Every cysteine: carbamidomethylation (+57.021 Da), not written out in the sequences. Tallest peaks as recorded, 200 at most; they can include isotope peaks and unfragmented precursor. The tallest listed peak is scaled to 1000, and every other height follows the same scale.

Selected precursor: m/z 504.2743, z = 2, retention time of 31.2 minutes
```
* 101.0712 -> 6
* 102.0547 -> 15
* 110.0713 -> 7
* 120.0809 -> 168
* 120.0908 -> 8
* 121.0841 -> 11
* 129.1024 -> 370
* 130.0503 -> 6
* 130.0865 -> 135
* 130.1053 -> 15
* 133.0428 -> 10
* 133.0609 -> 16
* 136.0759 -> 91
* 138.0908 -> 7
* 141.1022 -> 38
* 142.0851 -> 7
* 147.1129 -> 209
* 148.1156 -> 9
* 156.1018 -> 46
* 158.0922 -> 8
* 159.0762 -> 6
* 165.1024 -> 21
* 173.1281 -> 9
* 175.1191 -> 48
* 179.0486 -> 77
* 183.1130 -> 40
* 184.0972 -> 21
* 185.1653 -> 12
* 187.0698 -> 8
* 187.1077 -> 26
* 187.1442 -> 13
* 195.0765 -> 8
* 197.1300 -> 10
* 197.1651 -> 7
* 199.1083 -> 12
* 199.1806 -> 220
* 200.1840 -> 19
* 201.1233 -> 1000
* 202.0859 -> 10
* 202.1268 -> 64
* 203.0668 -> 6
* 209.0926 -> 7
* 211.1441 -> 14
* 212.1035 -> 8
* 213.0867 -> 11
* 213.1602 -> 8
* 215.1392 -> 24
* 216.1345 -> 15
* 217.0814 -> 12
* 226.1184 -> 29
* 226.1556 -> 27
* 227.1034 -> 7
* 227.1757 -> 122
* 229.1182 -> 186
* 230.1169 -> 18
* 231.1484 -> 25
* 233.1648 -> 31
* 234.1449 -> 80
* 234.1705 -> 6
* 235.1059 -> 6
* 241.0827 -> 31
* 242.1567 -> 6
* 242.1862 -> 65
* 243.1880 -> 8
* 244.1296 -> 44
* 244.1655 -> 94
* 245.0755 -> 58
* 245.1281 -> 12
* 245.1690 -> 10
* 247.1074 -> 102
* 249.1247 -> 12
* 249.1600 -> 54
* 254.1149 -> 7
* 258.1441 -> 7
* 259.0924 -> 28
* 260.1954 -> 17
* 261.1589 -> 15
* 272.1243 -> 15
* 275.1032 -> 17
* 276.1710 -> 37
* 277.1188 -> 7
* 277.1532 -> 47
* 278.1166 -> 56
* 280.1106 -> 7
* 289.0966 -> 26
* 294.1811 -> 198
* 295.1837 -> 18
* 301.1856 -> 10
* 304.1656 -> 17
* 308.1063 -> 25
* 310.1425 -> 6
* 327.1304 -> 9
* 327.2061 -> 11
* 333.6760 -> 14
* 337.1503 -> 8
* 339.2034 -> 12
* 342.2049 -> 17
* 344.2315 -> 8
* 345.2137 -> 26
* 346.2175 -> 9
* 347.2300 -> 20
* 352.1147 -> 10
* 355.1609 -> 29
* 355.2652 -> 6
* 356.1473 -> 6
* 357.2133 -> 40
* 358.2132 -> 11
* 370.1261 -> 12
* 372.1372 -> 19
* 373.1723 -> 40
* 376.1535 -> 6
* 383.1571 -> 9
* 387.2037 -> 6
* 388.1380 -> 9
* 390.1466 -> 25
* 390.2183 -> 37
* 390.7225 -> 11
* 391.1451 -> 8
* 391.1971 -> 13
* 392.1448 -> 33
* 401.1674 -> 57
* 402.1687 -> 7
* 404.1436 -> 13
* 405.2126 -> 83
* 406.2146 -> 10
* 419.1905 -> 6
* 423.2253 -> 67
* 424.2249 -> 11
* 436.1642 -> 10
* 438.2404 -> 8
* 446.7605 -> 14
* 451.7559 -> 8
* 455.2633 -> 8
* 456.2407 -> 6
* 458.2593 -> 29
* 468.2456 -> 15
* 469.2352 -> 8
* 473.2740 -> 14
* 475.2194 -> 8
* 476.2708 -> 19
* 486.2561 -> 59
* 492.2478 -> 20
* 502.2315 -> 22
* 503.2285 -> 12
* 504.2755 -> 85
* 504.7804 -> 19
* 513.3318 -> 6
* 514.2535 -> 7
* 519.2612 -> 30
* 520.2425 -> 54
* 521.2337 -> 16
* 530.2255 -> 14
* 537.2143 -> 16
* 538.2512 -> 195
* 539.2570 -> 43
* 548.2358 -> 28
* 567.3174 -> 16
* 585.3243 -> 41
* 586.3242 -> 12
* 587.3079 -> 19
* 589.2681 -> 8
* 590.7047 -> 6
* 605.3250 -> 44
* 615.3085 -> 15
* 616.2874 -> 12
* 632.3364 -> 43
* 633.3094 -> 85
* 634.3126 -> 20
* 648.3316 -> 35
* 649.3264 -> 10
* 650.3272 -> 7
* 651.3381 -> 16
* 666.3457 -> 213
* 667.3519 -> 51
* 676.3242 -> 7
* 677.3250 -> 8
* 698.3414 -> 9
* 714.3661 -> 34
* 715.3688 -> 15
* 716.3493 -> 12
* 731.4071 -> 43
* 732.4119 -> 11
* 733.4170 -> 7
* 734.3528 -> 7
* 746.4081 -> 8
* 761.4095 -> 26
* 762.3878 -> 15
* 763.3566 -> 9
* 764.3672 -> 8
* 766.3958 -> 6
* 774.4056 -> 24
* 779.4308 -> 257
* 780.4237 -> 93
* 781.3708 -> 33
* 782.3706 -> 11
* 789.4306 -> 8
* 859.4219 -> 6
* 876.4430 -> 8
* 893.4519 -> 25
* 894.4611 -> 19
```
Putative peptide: DILKDEFK (firm, 99%)
Modifications: none
Theoretical neutral mass: 1006.5335 Da
Mass error: +0.5 ppm
Matched intensity: 63%
Bond coverage: 7 of 7
Neutral mass: 1006.534 Da
Residues the ladder does not order: none
Interpreted peaks: 201.1233: a2, 129.1024: y1-H2O, 779.4308: y6, 199.1806: int(IL-CO), 666.3457: y5, 147.1129: y1, 294.1811: y2, 538.2512: y4, 229.1182: b2, 120.0809: Imm-F, 130.0865: y1-NH3, 227.1757: int(IL), 504.2755: parent^2+, 405.2126: y3-H2O, 423.2253: y3, 242.1862: int(LK), 202.1268: a2 M+1, 486.2561: int(LKDE), 245.0755: int(DE), 520.2425: y4-H2O, 667.3519: y5 M+1, 277.1532: y2-NH3, 244.1296: int(KD), 539.2570: y4 M+1, 585.3243: b5, 357.2133: int(LKD), 373.1723: int(KDE), 276.1710: y2-H2O, 390.2183: y6^2+, 648.3316: y5-H2O, 714.3661: b6, 392.1448: int(DEF), 355.1609: int(KDE-H2O), 504.7804: parent^2+ M+1, 200.1840: int(IL-CO) M+1, 295.1837: y2 M+1, 342.2049: b3, 567.3174: b5-H2O, 216.1345: int(KD-CO), 715.3688: b6 M+1, 130.1053: y1-H2O M+1, 102.0547: Imm-E, 446.7605: y7^2+, 333.6760: y5^2+, 217.0814: int(DE-CO), 586.3242: b5 M+1, 249.1247: int(EF-CO), 424.2249: y3 M+1, 390.7225: y6^2+ M+1, 358.2132: int(LKD) M+1, 121.0841: Imm-F M+1, 406.2146: y3-H2O M+1, 148.1156: y1 M+1, 243.1880: int(LK) M+1, 277.1188: int(EF)

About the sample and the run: Experimental condition: run type: standard. The experiment used HCD for fragmentation. Source: synthetic peptides.